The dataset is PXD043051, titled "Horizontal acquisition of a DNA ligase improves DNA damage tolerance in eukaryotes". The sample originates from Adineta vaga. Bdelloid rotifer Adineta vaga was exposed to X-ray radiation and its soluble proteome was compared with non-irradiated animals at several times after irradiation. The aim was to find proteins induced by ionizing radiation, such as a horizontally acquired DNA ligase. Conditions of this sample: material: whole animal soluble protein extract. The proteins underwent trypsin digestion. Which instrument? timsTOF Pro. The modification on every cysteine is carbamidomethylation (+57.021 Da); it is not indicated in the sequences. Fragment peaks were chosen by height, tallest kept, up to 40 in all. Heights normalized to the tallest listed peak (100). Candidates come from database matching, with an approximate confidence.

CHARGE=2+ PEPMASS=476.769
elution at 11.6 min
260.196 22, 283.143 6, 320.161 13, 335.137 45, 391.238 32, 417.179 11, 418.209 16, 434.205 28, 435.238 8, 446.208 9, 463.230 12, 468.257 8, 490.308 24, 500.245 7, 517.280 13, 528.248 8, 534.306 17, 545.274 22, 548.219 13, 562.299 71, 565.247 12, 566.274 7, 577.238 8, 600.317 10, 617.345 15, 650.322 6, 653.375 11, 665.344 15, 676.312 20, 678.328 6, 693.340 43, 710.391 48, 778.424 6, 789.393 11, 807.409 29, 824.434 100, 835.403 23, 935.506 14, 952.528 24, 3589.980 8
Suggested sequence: KNGYVMLK - 0.99
PTMs: none; Backbone bonds with an ion: 6 of 7; Neutral mass: 951.523 Da; Residues whose order the peaks leave open: L7-K8
Interpreted peaks: y2 +LK at 260.196, y3 +M at 391.238, y4 +V at 490.308, y5 +Y at 653.375, y6 +G at 710.391, y7 +N at 824.434, b4 at 463.230, b5 +V at 562.299, b6 +M at 693.340, y7-NH3 at 807.409, b3-NH3 at 283.143, b4-NH3 at 446.208, b5-NH3 at 545.274, b6-NH3 at 676.312, b7-NH3 at 789.393, a4 at 435.238, a5 at 534.306, a6 at 665.344, p-NH3++ at 468.257, p at 952.528, internal GYV at 320.161, internal NGY at 335.137, internal NGYV at 434.205